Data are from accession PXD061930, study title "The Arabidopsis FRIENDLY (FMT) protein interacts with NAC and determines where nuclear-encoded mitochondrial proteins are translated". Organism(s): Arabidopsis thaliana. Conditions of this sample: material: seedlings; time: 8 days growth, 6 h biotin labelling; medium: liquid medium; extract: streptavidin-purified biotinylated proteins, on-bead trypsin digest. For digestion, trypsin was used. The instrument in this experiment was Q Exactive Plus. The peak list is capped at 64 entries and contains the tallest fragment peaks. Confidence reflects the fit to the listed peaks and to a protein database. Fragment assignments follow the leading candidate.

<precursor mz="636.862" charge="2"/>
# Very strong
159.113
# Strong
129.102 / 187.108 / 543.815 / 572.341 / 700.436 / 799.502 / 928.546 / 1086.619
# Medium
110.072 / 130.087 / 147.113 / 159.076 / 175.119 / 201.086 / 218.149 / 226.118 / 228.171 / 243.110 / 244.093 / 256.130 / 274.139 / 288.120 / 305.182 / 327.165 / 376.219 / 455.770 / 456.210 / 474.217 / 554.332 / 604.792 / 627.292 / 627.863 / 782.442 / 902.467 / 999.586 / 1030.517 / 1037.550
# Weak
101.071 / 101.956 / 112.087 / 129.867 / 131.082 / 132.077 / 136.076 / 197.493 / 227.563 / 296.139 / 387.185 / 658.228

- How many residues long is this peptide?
  13 amino acid residues.

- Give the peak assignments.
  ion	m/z
y1-H2O	129.10
y1-NH3	130.09
internal-SA-CO	131.08
y1	147.11
internal-SA	159.08
a2	159.11
b2	187.11
internal-AE	201.09
y2	218.15
internal-VK	228.17
b3-H2O	256.13
b3	274.14
internal-SAE	288.12
y3	305.18
b4-H2O	327.17
y4	376.22
internal-VSAE	387.19
y9-H2O^2	455.77
b5-H2O	456.21
b5	474.22
y11^2	543.82
y6-H2O	554.33
y6	572.34
precursor-H2O^2	627.86
y7	700.44
y8	799.50
y9	928.55
y10	999.59
y11	1086.62

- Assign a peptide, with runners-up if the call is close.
  SVSAEVKPVASAK - secure, 99%

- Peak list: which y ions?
  y1, y2, y3, y4, y6, y7, y8, y9, y10 and y11.